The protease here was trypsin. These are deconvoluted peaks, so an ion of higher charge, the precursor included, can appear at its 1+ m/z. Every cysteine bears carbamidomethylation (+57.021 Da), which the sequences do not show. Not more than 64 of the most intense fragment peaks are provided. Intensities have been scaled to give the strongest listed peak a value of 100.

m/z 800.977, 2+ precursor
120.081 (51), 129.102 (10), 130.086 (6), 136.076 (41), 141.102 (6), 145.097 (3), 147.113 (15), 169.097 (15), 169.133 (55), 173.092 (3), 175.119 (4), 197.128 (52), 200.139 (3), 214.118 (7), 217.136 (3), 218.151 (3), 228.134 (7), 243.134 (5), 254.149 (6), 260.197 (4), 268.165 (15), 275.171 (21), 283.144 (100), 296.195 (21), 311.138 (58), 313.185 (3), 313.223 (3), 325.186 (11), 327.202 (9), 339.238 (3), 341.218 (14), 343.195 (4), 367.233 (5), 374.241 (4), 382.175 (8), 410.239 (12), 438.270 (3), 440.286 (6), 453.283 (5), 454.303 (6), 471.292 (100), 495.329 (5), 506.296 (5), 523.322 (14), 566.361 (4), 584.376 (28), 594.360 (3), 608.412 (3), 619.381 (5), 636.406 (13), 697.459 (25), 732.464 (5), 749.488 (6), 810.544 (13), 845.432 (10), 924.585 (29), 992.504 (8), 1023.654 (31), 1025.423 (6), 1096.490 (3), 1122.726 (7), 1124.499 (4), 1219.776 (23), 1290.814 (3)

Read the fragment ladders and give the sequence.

The neutral mass calculated from the precursor m/z 800.977 and charge 2+ is 1599.939 Da.

We read the y series from the C-terminus, starting from water plus a proton (19.018):
y1 147.113: +128.095 = K
y2 218.151: +71.038 = A
y3 275.171: +57.020 = G
y4 374.241: +99.070 = V
y5 471.292: +97.051 = P
y6 584.376: +113.084 = L/I
y7 697.459: +113.083 = L/I
y8 810.544: +113.085 = L/I
y9 924.585: +114.041 = N
y10 1023.654: +99.069 = V
y11 1122.726: +99.072 = V
y12 1219.776: +97.050 = P
y13 1290.814: +71.038 = A
Subtracting the last y ion from MH+: 310.13 = perhaps F + Y (order unknown)

b series | from N-terminus | start H+ (1.007):
b2 311.138: +310.131 = perhaps F + Y (order unknown)
b3 382.175: +71.037 = A

These steps get as far as <310.131>APVVNLLLPVGAK, leaving the gaps open. I and L are not distinguished.

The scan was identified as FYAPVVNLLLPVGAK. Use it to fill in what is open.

FY weighs 310.132, for the gap of 310.131.
Its calculated mass is 1599.939 Da, and the precursor gives 1599.939.

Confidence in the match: confident
Fragment matches: y1 147.113 | y2 218.151 | y3 275.171 | y4 374.241 | y5 471.292 | y6 584.376 | y7 697.459 | y8 810.544 | y9 924.585 | y10 1023.654 | y11 1122.726 | y12 1219.776 | y13 1290.814 | b2 311.138 | b3 382.175 | y1-18 129.102 | y1-17 130.086 | y2-18 200.139 | a2 283.144 | int AP-28 141.102 | int AP 169.097 | int PV-28 169.133 | int PV 197.128 | int VN 214.118 | int NL 228.134 | int PVG 254.149 | int APV 268.165 | int PVV 296.195 | int VVN 313.185 | int PVGA 325.186 | int VNL 327.202 | int NLL 341.218 | int APVV 367.233 | int PVVN 410.239 | int VNLL 440.286 | int NLLL 454.303 | int PVVNL 523.322 | int PVVNLL 636.406 | F immonium 120.081 | Y immonium 136.076